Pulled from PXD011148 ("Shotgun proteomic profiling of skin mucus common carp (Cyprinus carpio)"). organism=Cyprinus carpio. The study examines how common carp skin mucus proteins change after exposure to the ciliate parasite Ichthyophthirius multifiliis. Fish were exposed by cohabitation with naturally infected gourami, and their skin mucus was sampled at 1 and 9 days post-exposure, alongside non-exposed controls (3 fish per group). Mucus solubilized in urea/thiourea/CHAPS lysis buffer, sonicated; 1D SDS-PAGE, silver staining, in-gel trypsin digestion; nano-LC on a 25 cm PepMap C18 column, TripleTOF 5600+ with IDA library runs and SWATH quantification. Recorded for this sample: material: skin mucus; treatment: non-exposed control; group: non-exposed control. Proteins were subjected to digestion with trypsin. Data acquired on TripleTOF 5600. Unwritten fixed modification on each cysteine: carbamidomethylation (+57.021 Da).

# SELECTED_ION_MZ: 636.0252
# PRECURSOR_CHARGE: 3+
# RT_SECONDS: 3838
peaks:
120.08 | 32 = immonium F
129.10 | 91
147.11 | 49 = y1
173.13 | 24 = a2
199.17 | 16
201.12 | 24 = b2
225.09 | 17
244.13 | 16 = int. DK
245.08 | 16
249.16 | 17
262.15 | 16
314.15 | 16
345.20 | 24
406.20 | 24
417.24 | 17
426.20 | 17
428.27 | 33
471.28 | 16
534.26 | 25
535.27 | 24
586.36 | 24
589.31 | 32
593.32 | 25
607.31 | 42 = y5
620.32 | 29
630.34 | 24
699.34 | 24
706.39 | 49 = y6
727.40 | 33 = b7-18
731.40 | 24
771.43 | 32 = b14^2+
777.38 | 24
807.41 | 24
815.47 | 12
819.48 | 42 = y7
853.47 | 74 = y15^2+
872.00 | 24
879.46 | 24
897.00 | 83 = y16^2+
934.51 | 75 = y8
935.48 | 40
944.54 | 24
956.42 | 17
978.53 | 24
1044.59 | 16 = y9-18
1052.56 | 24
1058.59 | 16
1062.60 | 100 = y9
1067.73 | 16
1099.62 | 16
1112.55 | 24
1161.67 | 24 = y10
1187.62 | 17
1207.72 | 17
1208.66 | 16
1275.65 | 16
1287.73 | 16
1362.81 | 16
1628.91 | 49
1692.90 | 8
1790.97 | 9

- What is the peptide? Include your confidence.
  {"ISTDKSLVKDIVQNFAK": "very strong"}

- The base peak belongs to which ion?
  Ion: y9. m/z: 1062.60. Corresponds to the last 9 residues (KDIVQNFAK), charge 1+.

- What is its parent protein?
  Coactosin-like protein (LOC109108763, A0A8C1Q8N7), residues 94 to 110.